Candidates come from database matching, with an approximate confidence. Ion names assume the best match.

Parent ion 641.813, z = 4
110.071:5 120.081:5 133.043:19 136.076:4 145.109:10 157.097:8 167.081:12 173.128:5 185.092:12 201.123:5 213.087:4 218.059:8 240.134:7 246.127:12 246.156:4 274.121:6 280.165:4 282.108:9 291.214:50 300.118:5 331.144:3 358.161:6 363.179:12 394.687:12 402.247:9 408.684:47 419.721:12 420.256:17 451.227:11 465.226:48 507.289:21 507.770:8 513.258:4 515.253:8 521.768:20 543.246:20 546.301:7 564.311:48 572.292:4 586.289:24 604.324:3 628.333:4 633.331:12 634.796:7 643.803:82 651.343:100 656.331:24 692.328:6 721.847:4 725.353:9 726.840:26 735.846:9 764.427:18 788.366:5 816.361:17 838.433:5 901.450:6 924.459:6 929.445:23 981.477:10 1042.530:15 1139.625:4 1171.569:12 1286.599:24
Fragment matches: 291.21 (y1 +K(+144.10)) | 420.26 (y2 +E) | 507.29 (y3 +S) | 564.31 (y4 +G) | 651.34 (y5 +S) | 764.43 (y6 +I) | 924.46 (y7 +C(+57.02)) | 981.48 (y8 +G) | 246.16 (b1 +(+144.10)-T) | 543.25 (b3 +C(+57.02)H) | 656.33 (b4 +L) | 816.36 (b5 +C(+57.02)) | 408.68 (b5^2+) | 929.45 (b6 +L) | 465.23 (b6^2+) | 1042.53 (b7 +L) | 521.77 (b7^2+) | 1171.57 (b8 +E) | 586.29 (b8^2+) | 1286.60 (b9 +D) | 643.80 (b9^2+) | 692.33 (b10^2+ +P) | 735.85 (b11^2+ +S) | 402.25 (y2-H2O) | 546.30 (y4-H2O) | 633.33 (y5-H2O) | 634.80 (b9-H2O^2+) | 726.84 (b11-H2O^2+) | 515.25 (a3) | 628.33 (a4) | 788.37 (a5) | 901.45 (a6) | 157.10 (internal-PS-CO) | 167.08 (internal-PS-H2O) | 173.13 (internal-SL-CO) | 185.09 (internal-PS) | 201.12 (internal-SL) | 213.09 (internal-DP) | 218.06 (internal-GC(+57.02)) | 246.13 (internal-LC(+57.02)-CO) | 274.12 (internal-LC(+57.02)) | 282.11 (internal-DPS-H2O) | 300.12 (internal-DPS) | 331.14 (internal-LGC(+57.02)) | 358.16 (internal-LED) | 110.07 (imm(H)) | 133.04 (imm(C(cam))) | 145.11 (whole tag)
First choice: (+144.10)-TC(+57.02)HLC(+57.02)LLEDPSLGC(+57.02)ISGSEK(+144.10) (confidence 0.99)
Calculated monoisotopic mass: 2563.2324 Da
Explained intensity: 89%
From protein: Lymphocyte antigen 6 complex locus protein G5b (Ly6g5b, Q8K1T4)
Measured neutral mass: 2563.223 Da
Order taken from the database: C2-H3

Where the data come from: Origin (species): Mus musculus. Conditions of this sample: material: sperm; itraq mix: Cmtm4 knockout and wild type. Protein digestion was performed with trypsin. Analysis was carried out on Q Exactive.